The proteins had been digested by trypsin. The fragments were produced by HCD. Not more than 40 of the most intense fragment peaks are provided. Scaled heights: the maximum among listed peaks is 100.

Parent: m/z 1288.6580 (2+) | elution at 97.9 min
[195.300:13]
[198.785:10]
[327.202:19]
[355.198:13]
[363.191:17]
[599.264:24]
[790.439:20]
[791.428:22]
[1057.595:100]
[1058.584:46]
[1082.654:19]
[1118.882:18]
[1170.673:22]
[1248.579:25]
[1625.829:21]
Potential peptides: {"TYPSGLEDSLDDIIPAVSNILTDK": "low"}
Precursor neutral mass: 2575.301 Da
Peaks accounted for:
m/z 355.198: internal PSGL
m/z 363.191: y(3)
m/z 599.264: internal PSGLED
m/z 790.439: y(7)
m/z 1057.595: y(10)
m/z 1170.673: y(11)